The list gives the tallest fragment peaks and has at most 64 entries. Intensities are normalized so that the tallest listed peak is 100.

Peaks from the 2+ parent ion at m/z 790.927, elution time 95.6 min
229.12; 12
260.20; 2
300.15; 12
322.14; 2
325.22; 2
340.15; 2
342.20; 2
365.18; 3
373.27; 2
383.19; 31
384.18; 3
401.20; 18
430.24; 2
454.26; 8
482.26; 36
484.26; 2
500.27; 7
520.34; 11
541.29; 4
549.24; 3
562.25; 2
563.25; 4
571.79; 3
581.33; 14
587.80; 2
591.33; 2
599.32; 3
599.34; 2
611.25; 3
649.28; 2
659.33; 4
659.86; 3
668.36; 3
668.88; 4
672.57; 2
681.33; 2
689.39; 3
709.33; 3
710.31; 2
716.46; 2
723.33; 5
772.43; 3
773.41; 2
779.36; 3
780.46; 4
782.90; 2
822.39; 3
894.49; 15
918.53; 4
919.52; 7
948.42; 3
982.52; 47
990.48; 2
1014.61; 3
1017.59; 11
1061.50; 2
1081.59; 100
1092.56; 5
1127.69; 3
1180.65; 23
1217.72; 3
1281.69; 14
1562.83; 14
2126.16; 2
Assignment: DLATVVSDM[Oxidation]IFLLK
Confidence in the match: 99%
PTMs: oxidation on M9 | Cleavages seen: 10 of 13 | Species: Bos taurus | Observed mass: 1579.839 Da
Fragment annotation: {"b(2)": 229.12, "y(2)": 260.20, "b(3)": 300.15, "y(3)": 373.27, "b(4)-H2O": 383.19, "b(4)": 401.20, "b(5)-H2O": 482.26, "b(5)": 500.27, "y(4)": 520.34, "y(9)++": 541.29, "b(6)-H2O": 581.33, "b(6)": 599.34, "b(7)-H2O": 668.36, "y(6)-CH4SO": 716.46, "y(6)": 780.46, "y(8)-CH4SO": 918.53, "b(9)": 948.42, "y(8)": 982.52, "y(9)-CH4SO": 1017.59, "b(10)": 1061.50, "y(9)": 1081.59, "y(10)": 1180.65, "y(11)": 1281.69}

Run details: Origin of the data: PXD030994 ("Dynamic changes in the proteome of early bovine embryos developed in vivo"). Sample from Bos taurus. The sample: strain: Holstein (donor dams); material: pooled embryos; setting: developed in vivo; time: blastocyst. Cleaved with trypsin. The experiment used timsTOF Pro as its mass spectrometer.